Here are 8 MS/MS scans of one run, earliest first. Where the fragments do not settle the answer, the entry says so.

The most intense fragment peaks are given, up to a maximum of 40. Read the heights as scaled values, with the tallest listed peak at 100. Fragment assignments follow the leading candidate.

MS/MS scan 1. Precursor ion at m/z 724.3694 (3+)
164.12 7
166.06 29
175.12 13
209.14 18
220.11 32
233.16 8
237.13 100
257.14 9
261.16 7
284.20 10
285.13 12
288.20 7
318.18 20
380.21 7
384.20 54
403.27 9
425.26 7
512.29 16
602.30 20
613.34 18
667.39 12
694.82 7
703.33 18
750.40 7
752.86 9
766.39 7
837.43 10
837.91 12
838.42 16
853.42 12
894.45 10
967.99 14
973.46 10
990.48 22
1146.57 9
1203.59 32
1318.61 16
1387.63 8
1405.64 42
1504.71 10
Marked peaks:
* 175.12 = y(1)
* 288.20 = y(2)
* 425.26 = y(3)
* 512.29 = y(4)
* 613.34 = y(5)
* 766.39 = y(6)
* 853.42 = y(7)
* 990.48 = y(8)
* 1146.57 = y(10)
* 1203.59 = y(11)
* 602.30 = y(11)++
* 1318.61 = y(12)
* 1405.64 = y(13)
* 703.33 = y(13)++
* 1504.71 = y(14)
* 752.86 = y(14)++
* 837.91 = y(16)++
* 894.45 = y(17)++
* 967.99 = y(18)++
* 237.13 = b(2)
* 384.20 = b(3)
* 667.39 = b(6)
* 973.46 = y(8)-NH3
* 1387.63 = y(13)-H2O
* 209.14 = a(2)
* 233.16 = internal-FL-CO
* 257.14 = internal-HF-CO
* 261.16 = internal-FL
* 284.20 = internal-LGL
* 285.13 = internal-HF
* 318.18 = internal-FLG
* 838.42 = y(16)++ isotope
Sequences that fit:
1) VHFLGLVSDGGVHSH[Oxidation]TSHLR [tentative]
2) VHFLGLVSDGGVH[Oxidation]SHTSHLR [speculative]

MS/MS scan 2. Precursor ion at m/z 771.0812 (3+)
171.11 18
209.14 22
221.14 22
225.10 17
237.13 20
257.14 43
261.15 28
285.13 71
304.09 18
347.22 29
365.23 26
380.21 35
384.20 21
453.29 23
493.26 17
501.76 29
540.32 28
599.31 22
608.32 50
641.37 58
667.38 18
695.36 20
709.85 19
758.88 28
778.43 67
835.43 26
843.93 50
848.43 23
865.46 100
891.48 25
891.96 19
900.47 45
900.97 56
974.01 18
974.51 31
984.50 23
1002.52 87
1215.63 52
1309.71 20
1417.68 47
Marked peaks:
* 453.29 = y(3)
* 540.32 = y(4)
* 641.37 = y(5)
* 778.43 = y(6)
* 865.46 = y(7)
* 1002.52 = y(8)
* 501.76 = y(8)++
* 1215.63 = y(11)
* 608.32 = y(11)++
* 1417.68 = y(13)
* 758.88 = y(14)++
* 843.93 = y(16)++
* 900.47 = y(17)++
* 974.01 = y(18)++
* 695.36 = y(19)+++
* 365.23 = b(3)
* 1309.71 = b(13)
* 848.43 = y(7)-NH3
* 984.50 = y(8)-H2O
* 599.31 = y(11)-H2O++
* 891.96 = y(17)-NH3++
* 347.22 = b(3)-H2O
* 171.11 = internal-LG
* 209.14 = internal-VH-CO
* 225.10 = internal-HS
* 237.13 = internal-VH
* 257.14 = internal-HF-CO
* 285.13 = internal-HF
* 384.20 = internal-VHF
* 900.97 = y(17)++ isotope
* 974.51 = y(18)++ isotope
Sequences that fit:
1) KVHFLGLVSDGGVHSHTSHLR[Dimethyl] [good]
Cleavages seen: 13 of 20
From protein: 2,3-bisphosphoglycerate-independent phosphoglycerate mutase (gpmI, A5FJ26)

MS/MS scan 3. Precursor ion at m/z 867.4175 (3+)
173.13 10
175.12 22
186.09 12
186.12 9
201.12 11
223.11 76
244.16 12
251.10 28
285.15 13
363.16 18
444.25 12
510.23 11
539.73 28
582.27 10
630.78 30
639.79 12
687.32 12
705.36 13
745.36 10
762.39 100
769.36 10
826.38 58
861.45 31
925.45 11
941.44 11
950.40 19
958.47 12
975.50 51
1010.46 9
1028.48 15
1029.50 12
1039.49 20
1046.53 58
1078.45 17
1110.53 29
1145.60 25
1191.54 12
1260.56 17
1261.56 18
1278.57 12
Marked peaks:
* 175.12 = y(1)
* 769.36 = y(6)
* 826.38 = y(7)
* 925.45 = y(8)
* 1039.49 = y(9)
* 1110.53 = y(10)
* 705.36 = y(13)++
* 251.10 = b(2)
* 950.40 = b(7)
* 1078.45 = b(8)
* 539.73 = b(8)++
* 1191.54 = b(9)
* 1278.57 = b(10)
* 639.79 = b(10)++
* 444.25 = y(4)-CH4SO
* 762.39 = y(7)-CH4SO
* 861.45 = y(8)-CH4SO
* 975.50 = y(9)-CH4SO
* 1046.53 = y(10)-CH4SO
* 1145.60 = y(11)-CH4SO
* 1260.56 = b(10)-H2O
* 630.78 = b(10)-H2O++
* 687.32 = b(11)-H2O++
* 223.11 = a(2)
* 173.13 = internal-IS-CO
* 186.09 = internal-AN
* 201.12 = internal-IS
* 285.15 = internal-VAN
* 1261.56 = b(10)-H2O isotope
Sequences that fit:
1) SYFK[Carbamidomethyl]DHDQISIVANVGNFSM[Oxidation]VR [tentative]
2) SYFKDH[Carbamidomethyl]DQISIVANVGNFSM[Oxidation]VR [speculative]

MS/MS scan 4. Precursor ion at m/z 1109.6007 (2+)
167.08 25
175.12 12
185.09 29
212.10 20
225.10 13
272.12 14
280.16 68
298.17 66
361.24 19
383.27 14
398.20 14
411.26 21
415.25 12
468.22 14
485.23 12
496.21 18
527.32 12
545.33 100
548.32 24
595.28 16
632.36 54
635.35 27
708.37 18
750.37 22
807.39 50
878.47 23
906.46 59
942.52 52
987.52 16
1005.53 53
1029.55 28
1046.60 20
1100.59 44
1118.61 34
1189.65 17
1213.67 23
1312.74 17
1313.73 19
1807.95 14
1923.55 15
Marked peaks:
* 361.24 = y(3)
* 545.33 = y(5)
* 632.36 = y(6)
* 942.52 = y(9)
* 1029.55 = y(10)
* 1100.59 = y(11)
* 1213.67 = y(12)
* 1312.74 = y(13)
* 1807.95 = y(18)
* 185.09 = b(2)
* 298.17 = b(3)
* 411.26 = b(4)
* 548.32 = b(5)
* 635.35 = b(6)
* 750.37 = b(7)
* 807.39 = b(8)
* 906.46 = b(9)
* 1005.53 = b(10)
* 1118.61 = b(11)
* 1189.65 = b(12)
* 527.32 = y(5)-H2O
* 167.08 = b(2)-H2O
* 280.16 = b(3)-H2O
* 987.52 = b(10)-H2O
* 383.27 = a(4)
* 878.47 = a(9)
* 212.10 = internal-PN
* 225.10 = internal-HS
* 272.12 = internal-DGV
* 398.20 = internal-SPNV
* 1313.73 = y(13) isotope
Sequences that fit:
1) [Delta:H(2)C(2)]-ASILHSDGVVIASPNVSPSLTK [good]
Cleavages seen: 15 of 21
From protein: starch synthase (Fjoh_0824, A5FLQ9)

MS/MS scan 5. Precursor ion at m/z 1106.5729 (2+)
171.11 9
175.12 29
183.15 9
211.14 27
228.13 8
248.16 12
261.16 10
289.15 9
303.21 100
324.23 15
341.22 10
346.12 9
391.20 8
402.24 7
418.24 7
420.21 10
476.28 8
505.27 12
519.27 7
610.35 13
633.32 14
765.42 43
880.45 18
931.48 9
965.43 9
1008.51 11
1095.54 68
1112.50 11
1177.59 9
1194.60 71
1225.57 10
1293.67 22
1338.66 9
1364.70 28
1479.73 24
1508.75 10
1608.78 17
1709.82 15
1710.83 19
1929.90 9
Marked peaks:
* 248.16 = y(2)
* 420.21 = y(4)
* 519.27 = y(5)
* 633.32 = y(6)
* 931.48 = y(9)
* 211.14 = b(2)
* 324.23 = b(3)
* 610.35 = b(6)
* 183.15 = a(2)
Sequences that fit:
1) [Delta:H(2)C(2)]-LALTNAQSNLTQANINVGDTK [tentative]

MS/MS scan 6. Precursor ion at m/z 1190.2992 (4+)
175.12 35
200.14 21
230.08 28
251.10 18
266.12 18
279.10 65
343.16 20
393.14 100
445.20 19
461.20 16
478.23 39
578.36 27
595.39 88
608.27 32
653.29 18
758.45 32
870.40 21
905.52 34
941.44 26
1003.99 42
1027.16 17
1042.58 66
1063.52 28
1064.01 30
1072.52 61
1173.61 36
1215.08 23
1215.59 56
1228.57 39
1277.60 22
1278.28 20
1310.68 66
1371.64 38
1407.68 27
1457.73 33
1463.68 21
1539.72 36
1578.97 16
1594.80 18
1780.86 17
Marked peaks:
* 175.12 = y(1)
* 595.39 = y(5)
* 758.45 = y(6)
* 905.52 = y(7)
* 1042.58 = y(8)
* 1173.61 = y(9)
* 1310.68 = y(10)
* 1457.73 = y(11)
* 1594.80 = y(12)
* 1780.86 = y(13)
* 1003.99 = y(15)++
* 1072.52 = y(16)++
* 1215.08 = y(19)++
* 1371.64 = y(22)++
* 1539.72 = y(25)++
* 279.10 = b(2)
* 393.14 = b(3)
* 653.29 = b(5)
* 578.36 = y(5)-NH3
* 1063.52 = y(16)-H2O++
* 1064.01 = y(16)-NH3++
* 251.10 = a(2)
* 230.08 = internal-DN
* 266.12 = internal-HQ
* 343.16 = internal-DNL
* 608.27 = internal-WHFH
Sequences that fit:
1) YDNLFSTSFPYSSGIHQAPTDGLDHPEWHFHMHFYPPLLR as its M+1 isotope [good]
Cleavages seen: 18 of 39
From protein: Galactose-1-phosphate uridylyltransferase (Fjoh_1113, A5FKW9)

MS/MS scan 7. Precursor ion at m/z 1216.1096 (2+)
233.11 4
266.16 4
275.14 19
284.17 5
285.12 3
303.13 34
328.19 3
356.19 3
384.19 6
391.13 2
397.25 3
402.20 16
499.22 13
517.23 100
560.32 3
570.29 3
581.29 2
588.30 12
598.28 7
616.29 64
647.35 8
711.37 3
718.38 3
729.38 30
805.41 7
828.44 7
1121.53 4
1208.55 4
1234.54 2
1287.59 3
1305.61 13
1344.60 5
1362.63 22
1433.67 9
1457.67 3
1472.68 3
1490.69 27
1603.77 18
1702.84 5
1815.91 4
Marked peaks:
* 284.17 = y(2)
* 397.25 = y(3)
* 560.32 = y(4)
* 647.35 = y(5)
* 718.38 = y(6)
* 805.41 = y(7)
* 1121.53 = y(10)
* 1208.55 = y(11)
* 1305.61 = y(12)
* 1362.63 = y(13)
* 1433.67 = y(14)
* 1490.69 = y(15)
* 1603.77 = y(16)
* 1702.84 = y(17)
* 303.13 = b(2)
* 402.20 = b(3)
* 517.23 = b(4)
* 616.29 = b(5)
* 729.38 = b(6)
* 828.44 = b(7)
* 266.16 = y(2)-H2O
* 1472.68 = y(15)-H2O
* 285.12 = b(2)-H2O
* 384.19 = b(3)-H2O
* 499.22 = b(4)-H2O
* 598.28 = b(5)-H2O
* 711.37 = b(6)-H2O
* 275.14 = a(2)
* 588.30 = a(5)
* 328.19 = internal-DVL
Sequences that fit:
1) [Delta:H(2)C(2)]-EFVDVLVIGAGPSGC[Carbamidomethyl]VSASYLHK [good]
Cleavages seen: 18 of 22
From protein: Tryptophan halogenase (Fjoh_1110, A5FKY4)

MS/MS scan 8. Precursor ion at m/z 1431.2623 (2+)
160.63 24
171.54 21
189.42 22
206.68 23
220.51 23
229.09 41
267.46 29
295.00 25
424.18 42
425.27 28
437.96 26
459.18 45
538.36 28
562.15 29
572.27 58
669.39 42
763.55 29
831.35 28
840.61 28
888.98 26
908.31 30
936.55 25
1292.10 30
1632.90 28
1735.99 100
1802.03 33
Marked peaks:
* 1735.99 = y(16)
* 459.18 = b(4)
* 572.27 = b(5)
* 425.27 = internal-IPTI
* 538.36 = internal-PTIII
Sequences that fit:
1) TENNLPN[Deamidated]GATIPTIIIMLENASPLPVK [tentative]

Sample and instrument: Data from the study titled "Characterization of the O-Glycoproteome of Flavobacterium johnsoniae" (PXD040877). Sample source (organism): Flavobacterium johnsoniae UW101. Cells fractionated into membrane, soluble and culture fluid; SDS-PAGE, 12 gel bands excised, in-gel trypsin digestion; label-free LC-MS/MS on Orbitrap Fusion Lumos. Experimental condition: strain: UW101; material: soluble fraction; extract: SDS-PAGE gel bands, trypsin digest. The protease used was trypsin. Analysis was carried out on Orbitrap Fusion Lumos.